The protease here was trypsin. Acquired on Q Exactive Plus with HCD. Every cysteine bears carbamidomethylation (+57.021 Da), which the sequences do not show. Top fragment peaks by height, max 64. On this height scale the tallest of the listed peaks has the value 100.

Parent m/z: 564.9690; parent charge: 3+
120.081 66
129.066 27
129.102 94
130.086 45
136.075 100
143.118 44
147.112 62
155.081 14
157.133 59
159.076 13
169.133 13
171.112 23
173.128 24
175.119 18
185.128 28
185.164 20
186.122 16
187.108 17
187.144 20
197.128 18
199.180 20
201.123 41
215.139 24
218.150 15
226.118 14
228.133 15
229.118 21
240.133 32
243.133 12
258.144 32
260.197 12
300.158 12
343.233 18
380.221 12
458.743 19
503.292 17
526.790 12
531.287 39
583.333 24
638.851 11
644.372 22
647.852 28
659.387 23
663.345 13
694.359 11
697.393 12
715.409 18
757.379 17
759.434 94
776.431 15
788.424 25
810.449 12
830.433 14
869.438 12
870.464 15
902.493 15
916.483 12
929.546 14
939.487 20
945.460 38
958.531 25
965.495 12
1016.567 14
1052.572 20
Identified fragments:
y1 +K: 147.11
y2 +A: 218.15
y7: 810.45
y8 +E: 939.49
y9 +L: 1052.57
y9(2+): 526.79
y10(2+) +L: 583.33
y11(2+) +E: 647.85
y12(2+) +V: 697.39
b2 +AG: 129.07
y1-H2O: 129.10
y1-NH3: 130.09
y2-NH3: 201.12
y11-H2O(2+): 638.85
b10-NH3: 965.50
immonium Y: 136.08
Top candidate: AGGNVELLEVRSYSAK (confident)
Formula: C73H121N21O25
Theoretical neutral mass: 1691.8842 Da
Precursor error: +0.5 ppm
Intensity explained: 33%
Precursor neutral mass: 1691.885 Da
Order not shown by the fragments: A1-G2, G3-N4, V10-S14